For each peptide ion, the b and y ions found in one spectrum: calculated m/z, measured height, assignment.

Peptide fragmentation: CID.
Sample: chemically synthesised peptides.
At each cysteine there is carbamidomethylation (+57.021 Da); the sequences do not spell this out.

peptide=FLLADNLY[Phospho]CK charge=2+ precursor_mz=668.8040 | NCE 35
963.364=100 [y7]
1076.448=97 [y8]
538.728=74 [y8^2]
892.327=70 [y6]
550.173=46 [y3]
261.160=39 [b2]
777.300=32 [y5]
374.244=23 [b3]
560.308=16 [b5]
445.281=12 [b4]
787.435=12 [b7]
1030.464=12 [b8]
307.143=11 [y2]
595.270=10 [y9^2]
663.257=7 [y4]
1190.495=6 [b9]
1189.532=3 [y9]
446.667=2 [y6^2]
482.186=2 [y7^2]

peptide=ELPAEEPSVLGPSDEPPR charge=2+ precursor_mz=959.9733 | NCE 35
838.910=100 [y16^2]
1250.638=40 [y12]
854.400=34 [y8]
967.484=14 [y9]
1065.546=13 [b10]
1066.553=12 [y10]
797.379=11 [y7]
669.309=10 [b6]
369.224=8 [y3]
1379.680=8 [y13]
498.267=4 [y4]
1122.568=4 [b11]
1550.722=4 [b15]
540.266=3 [b5]
952.462=3 [b9]
625.822=2 [y12^2]
1508.723=2 [y14]
690.344=1 [y13^2]
853.394=1 [b8]
1153.585=1 [y11]
1421.679=1 [b14]

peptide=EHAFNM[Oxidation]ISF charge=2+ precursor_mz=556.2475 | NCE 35
473.708=100 [b8^2]
859.377=85 [b7]
253.118=57 [y2]
946.409=36 [b8]
430.192=17 [b7^2]
166.086=16 [y1]
746.293=15 [b6]
366.202=7 [y3]
485.214=5 [b4]
513.238=5 [y4]
627.281=5 [y5]
373.650=4 [b6^2]
599.257=3 [b5]
845.386=3 [y7]
267.109=2 [b2]
338.146=2 [b3]
491.726=1 [y8^2]